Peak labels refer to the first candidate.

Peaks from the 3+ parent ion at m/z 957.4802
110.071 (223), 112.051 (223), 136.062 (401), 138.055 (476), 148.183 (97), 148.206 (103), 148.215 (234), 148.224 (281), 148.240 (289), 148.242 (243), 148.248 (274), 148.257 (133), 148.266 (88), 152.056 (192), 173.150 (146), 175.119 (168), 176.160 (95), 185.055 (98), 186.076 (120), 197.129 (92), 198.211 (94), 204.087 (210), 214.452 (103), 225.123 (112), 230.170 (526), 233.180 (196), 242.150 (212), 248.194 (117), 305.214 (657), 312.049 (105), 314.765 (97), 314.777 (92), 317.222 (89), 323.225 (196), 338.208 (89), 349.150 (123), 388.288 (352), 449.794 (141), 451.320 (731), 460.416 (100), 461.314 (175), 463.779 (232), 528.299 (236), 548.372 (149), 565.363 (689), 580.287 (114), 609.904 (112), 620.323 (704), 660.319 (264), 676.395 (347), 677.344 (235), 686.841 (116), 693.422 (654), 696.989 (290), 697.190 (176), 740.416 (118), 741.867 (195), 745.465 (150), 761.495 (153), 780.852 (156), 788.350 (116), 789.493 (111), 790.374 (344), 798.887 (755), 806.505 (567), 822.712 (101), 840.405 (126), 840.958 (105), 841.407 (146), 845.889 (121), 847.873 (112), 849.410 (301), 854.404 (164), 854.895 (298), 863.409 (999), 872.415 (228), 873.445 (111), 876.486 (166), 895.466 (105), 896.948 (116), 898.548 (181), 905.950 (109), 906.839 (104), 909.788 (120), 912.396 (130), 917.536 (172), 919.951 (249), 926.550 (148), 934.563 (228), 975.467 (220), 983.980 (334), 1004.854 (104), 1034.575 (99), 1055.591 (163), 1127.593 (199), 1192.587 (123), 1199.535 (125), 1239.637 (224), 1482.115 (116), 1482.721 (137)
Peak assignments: y1 451.320; y2 565.363; y3 693.422; y4 806.505; y5 934.563; b1 461.314; b4 789.493; b5 926.550; b5 2+ 463.779; b6 1055.591; b6 2+ 528.299; b11 2+ 847.873; b12 2+ 912.396; y3-NH3 676.395; y5-NH3 917.536; b8-H3PO4 1239.637; b8-H3PO4 2+ 620.323; b9-H3PO4 2+ 677.344; b10-H3PO4 1482.721; b10-H3PO4 2+ 741.867; b11-H3PO4 2+ 798.887; b12-H3PO4 2+ 863.409; b13-H3PO4 2+ 919.951; b14-H3PO4 2+ 983.980; a4 761.495; a5 898.548; int. IQ 242.150; Imm-H 110.071; tag ion 305.214
Possible sequences: {"(tmtpro)-RVTQHES(ph)DNENEIQIQNK(tmtpro)": "almost certain"}
PTMs: a TMTpro tag on the N-terminus, phosphorylation on S7 and a TMTpro tag on K18; Molecular formula: C104[13C]14H195N32[15N]4O44P; Precursor error: -1.0 ppm; Matched intensity: 45%; Bonds covered: 11 of 17; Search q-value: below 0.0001; From protein: Zinc finger MYM-type protein 4 (ZMYM4, Q5VZL5); Protein positions: 116-133; Protein's organism: Homo sapiens; Observed mass: 2869.419 Da

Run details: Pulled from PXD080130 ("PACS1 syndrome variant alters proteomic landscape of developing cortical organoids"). The origin of the sample is Homo sapiens. Sample details: material: cortical organoids. Proteins were digested with trypsin. Which instrument and fragmentation? Orbitrap Fusion Lumos and HCD.